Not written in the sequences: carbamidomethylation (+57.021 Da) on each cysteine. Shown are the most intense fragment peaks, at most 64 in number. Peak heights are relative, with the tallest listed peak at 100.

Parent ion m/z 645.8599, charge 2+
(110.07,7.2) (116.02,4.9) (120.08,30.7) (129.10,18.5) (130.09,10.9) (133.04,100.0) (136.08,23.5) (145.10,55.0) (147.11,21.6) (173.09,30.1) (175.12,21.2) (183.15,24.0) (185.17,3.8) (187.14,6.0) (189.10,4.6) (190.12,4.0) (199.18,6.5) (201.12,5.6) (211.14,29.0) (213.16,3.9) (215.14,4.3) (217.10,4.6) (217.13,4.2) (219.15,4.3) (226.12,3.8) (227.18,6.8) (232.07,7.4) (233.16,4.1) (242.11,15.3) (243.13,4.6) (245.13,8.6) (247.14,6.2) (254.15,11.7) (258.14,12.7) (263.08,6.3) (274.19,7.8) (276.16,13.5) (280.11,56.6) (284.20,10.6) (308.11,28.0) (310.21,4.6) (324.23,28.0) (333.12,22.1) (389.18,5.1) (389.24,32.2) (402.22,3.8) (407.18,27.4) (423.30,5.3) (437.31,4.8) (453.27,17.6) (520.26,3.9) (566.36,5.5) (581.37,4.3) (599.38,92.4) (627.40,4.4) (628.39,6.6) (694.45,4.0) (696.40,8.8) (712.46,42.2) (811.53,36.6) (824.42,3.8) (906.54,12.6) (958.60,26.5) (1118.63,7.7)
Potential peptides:
1. TACFVLPILEK - high, 99%
PTMs: only the fixed ones; Precursor neutral mass: 1289.705 Da; Residues whose order the peaks leave open: T1-A2, P7-I8
Ions assigned:
m/z 133.04: imm. C(cam)
m/z 599.38: y5
m/z 280.11: internal CF-CO
m/z 145.10: a2
m/z 712.46: y6
m/z 811.53: y7
m/z 389.24: y3
m/z 120.08: imm. F
m/z 173.09: b2
m/z 211.14: internal LP
m/z 324.23: internal LPI
m/z 308.11: internal CF
m/z 407.18: internal CFV
m/z 958.60: y8
m/z 183.15: internal LP-CO
m/z 333.12: b3
m/z 147.11: y1
m/z 129.10: y1-H2O
m/z 453.27: internal PILE
m/z 276.16: y2
m/z 258.14: y2-H2O
m/z 130.09: y1-NH3
m/z 1118.63: y9
m/z 232.07: internal AC
m/z 227.18: internal IL
m/z 199.18: internal IL-CO
m/z 247.14: internal FV
m/z 423.30: internal VLPI
m/z 437.31: internal LPIL
m/z 243.13: internal LE
m/z 310.21: internal VLP
m/z 219.15: internal FV-CO
m/z 215.14: internal LE-CO
m/z 581.37: y5-H2O
m/z 694.45: y6-H2O
m/z 213.16: internal VL
m/z 520.26: internal CFVL
m/z 185.17: internal VL-CO

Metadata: The study's record names Spodoptera frugiperda and Trichoplusia ni. The sample: strain: Sf21; material: cells; extract: tryptic peptides, high pH reversed-phase prefractionated; method: MaxQuant Andromeda peak list, HCD FTMS. Proteins were digested with trypsin. Charge deconvolution was applied to those fragments whose charge was readable.